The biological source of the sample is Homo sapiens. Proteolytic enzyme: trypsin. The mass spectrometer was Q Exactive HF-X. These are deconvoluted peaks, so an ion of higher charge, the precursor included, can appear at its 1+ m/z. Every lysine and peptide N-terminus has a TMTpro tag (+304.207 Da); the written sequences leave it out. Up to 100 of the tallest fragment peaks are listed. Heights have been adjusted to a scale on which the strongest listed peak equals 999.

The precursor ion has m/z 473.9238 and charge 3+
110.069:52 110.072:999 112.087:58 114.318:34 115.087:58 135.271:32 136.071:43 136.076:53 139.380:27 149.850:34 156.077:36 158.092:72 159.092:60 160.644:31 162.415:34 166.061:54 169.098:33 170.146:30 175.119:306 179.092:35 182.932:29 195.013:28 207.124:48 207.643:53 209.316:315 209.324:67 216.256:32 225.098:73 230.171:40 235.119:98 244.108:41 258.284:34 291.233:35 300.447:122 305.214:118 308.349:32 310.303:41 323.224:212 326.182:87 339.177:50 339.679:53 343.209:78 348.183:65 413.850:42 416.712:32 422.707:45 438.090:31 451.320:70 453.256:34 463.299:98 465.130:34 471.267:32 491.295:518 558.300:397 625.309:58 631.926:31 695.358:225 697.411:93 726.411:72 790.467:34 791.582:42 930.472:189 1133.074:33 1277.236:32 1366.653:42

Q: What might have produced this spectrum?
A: WPHHSQPAR, 99%

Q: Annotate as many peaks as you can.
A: y1+ (175.119); y3+ (343.209); y4+ (471.267); y5+ (558.300); y6+ (695.358); y6++ (348.183); y7++ (416.712); b1+ (491.295); y1-NH3+ (158.092); y3-NH3+ (326.182); y4-H2O+ (453.256); y6-H2O++ (339.177); a1+ (463.299); a3+ (697.411); internal PA (169.098); internal PH-CO (207.124); internal HS (225.098); internal PH (235.119); imm. H (110.072); imm. R-NH3 (112.087); imm. W (159.092); intact tag (305.214)

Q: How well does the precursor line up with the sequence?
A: Expected m/z 473.9237; deviation +0.3 ppm.

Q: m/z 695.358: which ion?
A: The annotation at m/z 695.358 is y6+, which stands for the last 6 residues (HSQPAR), charge 1+.

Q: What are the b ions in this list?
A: b1.

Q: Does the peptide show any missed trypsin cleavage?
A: It has none.